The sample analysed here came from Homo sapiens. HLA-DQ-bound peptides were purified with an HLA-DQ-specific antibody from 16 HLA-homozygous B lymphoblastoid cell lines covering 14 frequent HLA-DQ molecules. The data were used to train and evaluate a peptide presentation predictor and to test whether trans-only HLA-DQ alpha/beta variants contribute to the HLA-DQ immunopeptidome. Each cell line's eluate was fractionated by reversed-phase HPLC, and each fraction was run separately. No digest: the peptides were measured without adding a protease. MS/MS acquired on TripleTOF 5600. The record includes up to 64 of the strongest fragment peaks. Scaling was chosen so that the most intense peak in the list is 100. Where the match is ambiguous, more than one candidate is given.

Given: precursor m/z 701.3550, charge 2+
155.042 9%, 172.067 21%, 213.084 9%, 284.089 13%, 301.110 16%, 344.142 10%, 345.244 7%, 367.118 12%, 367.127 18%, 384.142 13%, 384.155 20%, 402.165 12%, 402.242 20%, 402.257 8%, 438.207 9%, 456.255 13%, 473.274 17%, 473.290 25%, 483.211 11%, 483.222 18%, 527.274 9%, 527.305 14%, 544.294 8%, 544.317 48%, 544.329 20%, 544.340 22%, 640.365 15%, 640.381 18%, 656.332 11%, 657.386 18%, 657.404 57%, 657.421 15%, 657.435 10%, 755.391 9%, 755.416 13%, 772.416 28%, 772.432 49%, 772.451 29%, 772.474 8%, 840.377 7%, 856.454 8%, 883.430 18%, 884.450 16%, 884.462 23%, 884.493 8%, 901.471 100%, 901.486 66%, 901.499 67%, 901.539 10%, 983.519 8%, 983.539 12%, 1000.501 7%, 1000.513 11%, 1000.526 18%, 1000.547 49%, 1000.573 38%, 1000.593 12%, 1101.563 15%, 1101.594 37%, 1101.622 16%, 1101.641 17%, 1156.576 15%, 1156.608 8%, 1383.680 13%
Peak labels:
y3	402.24
y4	473.29
y5	544.32
y6	657.40
y7	772.43
y8	901.47
y9	1000.55
y10	1101.59
b2	172.07
b3	301.11
b4	402.17
b11	1156.58
y4-NH3	456.26
y5-NH3	527.31
y6-NH3	640.38
y7-NH3	755.42
y8-H2O	883.43
y8-NH3	884.45
y9-NH3	983.52
b2-NH3	155.04
b3-NH3	284.09
b4-H2O	384.16
b5-H2O	483.22
b8-H2O	840.38
int VED	344.14
Ranking:
1. GNETVEDIAARLN [99%]
Monoisotopic mass: 1400.6896 Da; Error: +4.2 ppm; Share of listed intensity explained: 49%; Observed mass: 1400.695 Da